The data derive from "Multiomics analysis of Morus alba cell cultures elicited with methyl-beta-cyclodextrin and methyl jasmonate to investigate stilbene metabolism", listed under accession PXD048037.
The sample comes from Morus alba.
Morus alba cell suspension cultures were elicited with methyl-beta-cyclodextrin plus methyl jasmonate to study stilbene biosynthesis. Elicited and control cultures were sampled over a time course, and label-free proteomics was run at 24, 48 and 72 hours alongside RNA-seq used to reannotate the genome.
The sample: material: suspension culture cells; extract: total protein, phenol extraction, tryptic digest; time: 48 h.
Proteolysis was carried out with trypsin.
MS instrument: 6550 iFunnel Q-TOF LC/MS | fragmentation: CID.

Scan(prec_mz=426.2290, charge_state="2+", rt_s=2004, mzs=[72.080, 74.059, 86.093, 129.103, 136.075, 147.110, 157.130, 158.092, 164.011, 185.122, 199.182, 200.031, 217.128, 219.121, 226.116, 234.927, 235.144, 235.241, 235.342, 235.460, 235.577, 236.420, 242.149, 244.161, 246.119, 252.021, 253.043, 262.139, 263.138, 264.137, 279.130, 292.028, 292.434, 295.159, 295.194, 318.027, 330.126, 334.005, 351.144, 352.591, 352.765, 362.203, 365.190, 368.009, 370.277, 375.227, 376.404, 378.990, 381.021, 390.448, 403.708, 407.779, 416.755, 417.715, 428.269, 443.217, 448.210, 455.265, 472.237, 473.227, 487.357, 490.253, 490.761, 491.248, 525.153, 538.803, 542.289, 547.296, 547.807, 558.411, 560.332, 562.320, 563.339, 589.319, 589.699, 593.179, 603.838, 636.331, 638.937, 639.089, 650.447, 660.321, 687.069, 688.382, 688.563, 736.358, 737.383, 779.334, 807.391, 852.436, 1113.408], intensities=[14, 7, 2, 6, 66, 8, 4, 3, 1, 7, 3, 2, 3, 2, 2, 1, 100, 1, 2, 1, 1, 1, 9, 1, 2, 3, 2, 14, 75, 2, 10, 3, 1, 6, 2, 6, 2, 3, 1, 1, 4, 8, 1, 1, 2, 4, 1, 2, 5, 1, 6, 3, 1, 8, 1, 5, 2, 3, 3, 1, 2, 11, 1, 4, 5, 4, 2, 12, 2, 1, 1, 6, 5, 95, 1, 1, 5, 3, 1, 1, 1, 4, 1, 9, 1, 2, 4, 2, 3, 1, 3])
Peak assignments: 72.08 is immonium V | 86.09 is immonium L/I | 129.10 is y1-H2O | 136.08 is immonium Y | 147.11 is y1 | 235.14 is a2 | 262.14 is y2 | 263.14 is b2 | 295.16 is y5^2 | 362.20 is b3 | 375.23 is y3 | 417.72 is prec-NH3^2 | 472.24 is y4-H2O | 473.23 is y4-NH3 | 490.25 is y4 | 589.32 is y5 | 688.38 is y6
Match: YVVDIDK
Chance of being right: 0.99
Competing matches: none close
Precursor error: -0.2 ppm; Matched intensity: 67%; Backbone bonds with an ion: 6 of 6; From protein: 26S protease regulatory subunit 8-A-like protein (L484_025637, W9RJE4)